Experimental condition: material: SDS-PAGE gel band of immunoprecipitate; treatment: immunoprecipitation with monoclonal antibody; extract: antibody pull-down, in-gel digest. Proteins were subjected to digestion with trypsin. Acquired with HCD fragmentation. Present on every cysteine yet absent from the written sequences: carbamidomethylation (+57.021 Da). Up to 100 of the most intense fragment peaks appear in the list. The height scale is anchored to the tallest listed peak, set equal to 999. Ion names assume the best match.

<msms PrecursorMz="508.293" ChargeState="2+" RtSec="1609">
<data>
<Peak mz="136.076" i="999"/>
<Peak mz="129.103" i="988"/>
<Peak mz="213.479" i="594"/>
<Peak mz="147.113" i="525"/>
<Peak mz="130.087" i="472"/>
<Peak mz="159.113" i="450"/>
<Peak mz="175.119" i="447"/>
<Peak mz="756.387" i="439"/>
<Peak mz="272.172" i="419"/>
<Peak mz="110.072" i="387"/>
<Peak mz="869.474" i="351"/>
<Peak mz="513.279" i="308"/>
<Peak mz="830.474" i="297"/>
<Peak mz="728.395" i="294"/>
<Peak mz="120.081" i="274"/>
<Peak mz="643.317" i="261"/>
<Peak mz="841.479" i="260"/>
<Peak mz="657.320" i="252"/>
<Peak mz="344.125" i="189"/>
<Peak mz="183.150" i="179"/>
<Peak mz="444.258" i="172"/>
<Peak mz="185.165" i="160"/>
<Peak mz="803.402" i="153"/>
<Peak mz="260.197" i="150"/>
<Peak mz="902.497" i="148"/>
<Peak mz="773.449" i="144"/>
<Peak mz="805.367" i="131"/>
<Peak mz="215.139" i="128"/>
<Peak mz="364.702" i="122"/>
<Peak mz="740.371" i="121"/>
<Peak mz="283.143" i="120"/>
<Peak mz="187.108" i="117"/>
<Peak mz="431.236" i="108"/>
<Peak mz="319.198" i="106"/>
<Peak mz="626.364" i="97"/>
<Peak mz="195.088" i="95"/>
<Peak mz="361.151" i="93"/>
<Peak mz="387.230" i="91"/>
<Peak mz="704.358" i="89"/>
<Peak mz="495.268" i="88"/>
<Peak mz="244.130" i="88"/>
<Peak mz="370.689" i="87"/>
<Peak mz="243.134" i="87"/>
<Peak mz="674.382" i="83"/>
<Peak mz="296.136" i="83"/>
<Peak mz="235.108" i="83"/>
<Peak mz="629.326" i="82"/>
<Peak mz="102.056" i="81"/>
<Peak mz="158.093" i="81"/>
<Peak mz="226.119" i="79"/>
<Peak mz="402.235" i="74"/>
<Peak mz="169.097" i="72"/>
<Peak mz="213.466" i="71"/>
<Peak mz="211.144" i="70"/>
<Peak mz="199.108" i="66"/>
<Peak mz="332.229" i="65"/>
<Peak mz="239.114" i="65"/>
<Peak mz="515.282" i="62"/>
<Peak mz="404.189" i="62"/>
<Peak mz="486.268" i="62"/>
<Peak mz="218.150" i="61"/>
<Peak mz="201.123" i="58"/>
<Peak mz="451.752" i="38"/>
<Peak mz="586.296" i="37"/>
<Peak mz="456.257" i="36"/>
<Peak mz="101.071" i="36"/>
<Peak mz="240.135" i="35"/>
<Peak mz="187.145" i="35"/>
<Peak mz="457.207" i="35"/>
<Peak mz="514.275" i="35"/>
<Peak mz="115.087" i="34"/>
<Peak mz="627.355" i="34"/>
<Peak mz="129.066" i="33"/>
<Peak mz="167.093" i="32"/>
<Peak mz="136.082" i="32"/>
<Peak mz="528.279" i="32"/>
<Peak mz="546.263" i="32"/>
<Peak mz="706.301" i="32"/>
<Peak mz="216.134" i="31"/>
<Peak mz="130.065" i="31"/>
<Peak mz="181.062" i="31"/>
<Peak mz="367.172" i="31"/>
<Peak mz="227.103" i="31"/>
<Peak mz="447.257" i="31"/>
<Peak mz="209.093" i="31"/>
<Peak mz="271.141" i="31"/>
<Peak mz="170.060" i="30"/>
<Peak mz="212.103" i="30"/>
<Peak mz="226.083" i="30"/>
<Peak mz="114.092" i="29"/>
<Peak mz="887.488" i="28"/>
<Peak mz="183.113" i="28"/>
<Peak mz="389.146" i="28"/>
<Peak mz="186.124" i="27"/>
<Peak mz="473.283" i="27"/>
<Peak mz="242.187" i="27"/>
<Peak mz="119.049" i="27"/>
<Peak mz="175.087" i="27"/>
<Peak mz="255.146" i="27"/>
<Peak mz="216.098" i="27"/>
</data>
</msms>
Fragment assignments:
147.113  y1
260.197  y2
773.449  y6
387.230  y6++
902.497  y7
451.752  y7++
243.134  b2
528.279  b4
657.320  b5
756.387  b6
869.474  b7
129.103  y1-H2O
130.087  y1-NH3
242.187  y2-H2O
215.139  a2
629.326  a5
728.395  a6
841.479  a7
102.056  immonium E
Ranked matches:
1. LEEREVLK (98%)
Formula: C44H78N12O15 | Intensity explained: 34% | Bond coverage: 6 of 7 | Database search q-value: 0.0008 | Protein match: Bifunctional methylenetetrahydrofolate dehydrogenase/cyclohydrolase, mitochondrial (MTHFD2, P13995) | Species: Homo sapiens | Residues the ladder does not order: E3-R4